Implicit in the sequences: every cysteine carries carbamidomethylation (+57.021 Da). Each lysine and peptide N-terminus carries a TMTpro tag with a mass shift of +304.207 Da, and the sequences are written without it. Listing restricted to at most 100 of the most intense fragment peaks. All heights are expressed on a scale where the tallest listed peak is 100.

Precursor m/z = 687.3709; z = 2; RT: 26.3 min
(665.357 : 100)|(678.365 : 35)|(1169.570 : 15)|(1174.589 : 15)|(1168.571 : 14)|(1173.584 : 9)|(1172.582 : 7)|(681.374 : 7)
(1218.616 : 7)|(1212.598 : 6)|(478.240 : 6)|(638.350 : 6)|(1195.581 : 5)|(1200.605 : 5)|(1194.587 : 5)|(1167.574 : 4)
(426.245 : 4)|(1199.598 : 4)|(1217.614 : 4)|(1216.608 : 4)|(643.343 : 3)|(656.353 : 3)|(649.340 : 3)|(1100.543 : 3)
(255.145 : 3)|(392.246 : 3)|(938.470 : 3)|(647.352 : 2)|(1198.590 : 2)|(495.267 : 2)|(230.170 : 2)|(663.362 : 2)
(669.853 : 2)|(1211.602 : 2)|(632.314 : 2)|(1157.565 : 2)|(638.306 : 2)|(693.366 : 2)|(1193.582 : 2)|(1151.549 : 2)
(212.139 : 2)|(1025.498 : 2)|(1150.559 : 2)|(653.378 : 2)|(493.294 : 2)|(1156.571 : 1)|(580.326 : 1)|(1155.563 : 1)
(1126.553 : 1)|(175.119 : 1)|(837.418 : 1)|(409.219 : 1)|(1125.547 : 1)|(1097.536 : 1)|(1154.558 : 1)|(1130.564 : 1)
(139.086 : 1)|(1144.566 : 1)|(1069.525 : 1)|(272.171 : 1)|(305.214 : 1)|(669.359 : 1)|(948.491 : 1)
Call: STSTPTS[Dehydrated]PGPR
Posterior probability: 0.70
Precursor neutral mass: 1372.727 Da
Fragment annotation: 175.119 [y1], 255.145 [y2-NH3], 272.171 [y2], 305.214 [tag ion], 392.246 [b1], 409.219 [y4-NH3], 426.245 [y4], 478.240 [y5-NH3], 493.294 [b2], 495.267 [y5], 580.326 [b3], 653.378 [a4], 663.362 [b4-H2O], 678.365 [prec-H2O++], 681.374 [b4], 693.366 [y7], 948.491 [b7]

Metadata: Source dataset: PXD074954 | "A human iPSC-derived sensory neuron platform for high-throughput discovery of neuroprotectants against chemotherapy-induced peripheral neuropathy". The material is from Homo sapiens. Conditions of this sample: run type: fraction series; extract: Fe-NTA phosphopeptide enrichment; fraction: 9. Digestion of the proteins employed trypsin. Setup: Orbitrap Ascend, HCD.